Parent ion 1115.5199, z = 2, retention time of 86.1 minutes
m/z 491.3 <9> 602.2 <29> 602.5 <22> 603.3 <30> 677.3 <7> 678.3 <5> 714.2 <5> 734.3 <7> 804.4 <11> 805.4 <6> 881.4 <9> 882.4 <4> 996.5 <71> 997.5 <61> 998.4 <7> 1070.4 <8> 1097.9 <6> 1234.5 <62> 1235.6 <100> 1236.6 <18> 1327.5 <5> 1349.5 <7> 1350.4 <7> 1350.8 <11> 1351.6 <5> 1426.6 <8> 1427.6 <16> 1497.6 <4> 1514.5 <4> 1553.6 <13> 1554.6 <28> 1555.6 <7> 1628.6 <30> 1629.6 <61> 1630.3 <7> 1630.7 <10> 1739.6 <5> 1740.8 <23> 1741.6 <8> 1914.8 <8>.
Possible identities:
* (tmtpro)-GEWGFDGC(cam)NVSDWVAAR (prob. 99%)
Calculated monoisotopic mass: 2229.0234 Da
Share of listed intensity explained: 39%
Cleavages seen: 8 of 16
Protein: Beta-glucosidase (KY5_2472c, A0A291Q6S7)
Precursor neutral mass: 2229.025 Da
Peak identities:
491.3  b2
602.2  y5
677.3  b3
734.3  b4
804.4  y7
805.4  y7 iso1
881.4  b5
882.4  b5 iso1
996.5  b6
1234.5  y11
1327.5  b9
1349.5  y12
1350.4  y12 iso1
1426.6  b10
1553.6  y14
1628.6  b12
1739.6  y15

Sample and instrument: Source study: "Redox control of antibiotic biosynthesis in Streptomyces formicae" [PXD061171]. The sample under study is from Streptomyces formicae. The digestion used trypsin. How were the spectra acquired? On Orbitrap Eclipse, using CID. Fragments were measured at unit resolution, so match them within 0.5 m/z.